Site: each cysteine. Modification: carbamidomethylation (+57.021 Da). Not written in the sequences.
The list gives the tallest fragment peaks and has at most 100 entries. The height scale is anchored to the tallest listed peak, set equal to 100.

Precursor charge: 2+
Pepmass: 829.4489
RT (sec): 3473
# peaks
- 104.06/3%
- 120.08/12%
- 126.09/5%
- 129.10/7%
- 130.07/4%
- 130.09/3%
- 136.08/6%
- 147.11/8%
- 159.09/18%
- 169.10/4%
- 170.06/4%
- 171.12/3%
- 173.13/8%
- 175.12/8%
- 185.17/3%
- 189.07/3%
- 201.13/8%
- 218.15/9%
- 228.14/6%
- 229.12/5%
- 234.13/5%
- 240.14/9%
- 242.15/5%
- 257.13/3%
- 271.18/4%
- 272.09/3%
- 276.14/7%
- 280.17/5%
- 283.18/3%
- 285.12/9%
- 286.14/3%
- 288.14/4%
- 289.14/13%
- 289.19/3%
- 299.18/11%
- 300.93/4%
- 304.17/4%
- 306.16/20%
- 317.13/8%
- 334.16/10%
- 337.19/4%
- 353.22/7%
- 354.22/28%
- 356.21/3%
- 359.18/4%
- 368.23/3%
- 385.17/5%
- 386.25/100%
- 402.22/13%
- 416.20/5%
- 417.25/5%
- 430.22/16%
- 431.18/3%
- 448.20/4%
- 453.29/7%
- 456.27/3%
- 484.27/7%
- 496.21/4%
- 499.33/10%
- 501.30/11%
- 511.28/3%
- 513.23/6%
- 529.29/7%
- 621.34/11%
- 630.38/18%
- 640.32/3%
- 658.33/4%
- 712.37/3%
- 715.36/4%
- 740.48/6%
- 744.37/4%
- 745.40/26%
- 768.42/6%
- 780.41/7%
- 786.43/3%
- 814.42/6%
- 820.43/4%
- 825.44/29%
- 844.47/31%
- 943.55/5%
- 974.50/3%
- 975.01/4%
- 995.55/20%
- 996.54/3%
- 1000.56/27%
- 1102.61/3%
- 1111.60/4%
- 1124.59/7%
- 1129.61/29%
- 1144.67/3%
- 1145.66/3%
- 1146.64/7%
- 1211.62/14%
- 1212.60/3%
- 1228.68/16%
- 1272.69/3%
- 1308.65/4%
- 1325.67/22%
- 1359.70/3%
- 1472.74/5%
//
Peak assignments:
* 147.11 = y1
* 218.15 = y2
* 289.19 = y3
* 386.25 = y4
* 499.33 = y5
* 630.38 = y6
* 745.40 = y7
* 844.47 = y8
* 943.55 = y9
* 1000.56 = y10
* 1129.61 = y11
* 1228.68 = y12
* 242.15 = b3
* 299.18 = b4
* 430.22 = b5
* 529.29 = b6
* 658.33 = b7
* 715.36 = b8
* 814.42 = b9
* 129.10 = y1-H2O
* 130.09 = y1-NH3
* 201.13 = y2-NH3
* 271.18 = y3-H2O
* 368.23 = y4-H2O
* 1111.60 = y11-H2O
* 511.28 = b6-H2O
* 640.32 = b7-H2O
* 402.22 = a5
* 501.30 = a6
* 786.43 = a9
* 169.10 = int PA
* 171.12 = int GL
* 189.07 = int GM
* 228.14 = int GLG
* 229.12 = int VE
* 240.14 = int PAA
* 286.14 = int VEG
* 288.14 = int GMV
* 353.22 = int IPAA
* 359.18 = int GLGM
* 104.06 = imm. M
Leading candidate: AGLGMVEGVVN(+0.98)MIPAAK 99%
Mods: deamidation on N11
Theoretical neutral mass: 1656.8579 Da
Mass error: +15.3 ppm
Matched intensity: 52%
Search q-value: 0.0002
Protein match: Uracil phosphoribosyltransferase (upp, A0A2X0SG18)
Protein's organism: Brochothrix thermosphacta
Residues whose order the peaks leave open: A1-L3

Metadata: Sample conditions: material: bacterial cells; medium: meat simulation medium; time: exponential growth phase. The enzyme used for digestion was trypsin. Peptides were fragmented with HCD and the spectra were recorded on Q Exactive HF-X.